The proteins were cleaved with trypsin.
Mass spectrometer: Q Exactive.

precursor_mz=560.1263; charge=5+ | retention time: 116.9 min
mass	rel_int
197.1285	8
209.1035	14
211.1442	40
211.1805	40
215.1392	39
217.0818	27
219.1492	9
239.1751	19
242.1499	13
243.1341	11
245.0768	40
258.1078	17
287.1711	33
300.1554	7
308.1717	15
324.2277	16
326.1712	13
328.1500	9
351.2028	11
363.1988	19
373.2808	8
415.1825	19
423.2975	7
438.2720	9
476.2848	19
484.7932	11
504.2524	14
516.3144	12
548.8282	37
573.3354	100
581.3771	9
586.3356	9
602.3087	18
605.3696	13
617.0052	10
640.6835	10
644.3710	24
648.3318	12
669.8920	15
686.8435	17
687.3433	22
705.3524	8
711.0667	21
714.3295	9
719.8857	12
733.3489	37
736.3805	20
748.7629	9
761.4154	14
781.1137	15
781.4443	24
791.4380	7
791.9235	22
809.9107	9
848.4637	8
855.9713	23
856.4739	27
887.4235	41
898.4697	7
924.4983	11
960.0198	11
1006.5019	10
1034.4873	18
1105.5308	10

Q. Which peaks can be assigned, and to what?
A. 516.3144 is y4+, 548.8282 is y9++, 605.3696 is y10++, 669.8920 is y11++, 791.9235 is y13++, 855.9713 is y14++, 924.4983 is y15++, 960.0198 is y16++, 711.0667 is y18+++, 748.7629 is y19+++, 781.1137 is y20+++, 215.1392 is b2+, 197.1285 is b2-H2O+, 438.2720 is b5-H2O+, 242.1499 is internal-LAG, 308.1717 is internal-VAH, 324.2277 is internal-LPL, 423.2975 is internal-PLLV, 781.4443 is y20+++ 13C, 856.4739 is y14++ 13C

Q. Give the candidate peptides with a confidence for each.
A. TLAGLPLLVAHKEDEIPVLRDELVR (99%)
Likely also present: DELGIEGPIDAAFVC(cam)EDHHIAHLIK, charge 5, m/z 560.68; its peaks: 245.0768 is b2+, 373.2808 is y3+, 415.1825 is b4+, 581.3771 is y5+, 714.3295 is b7+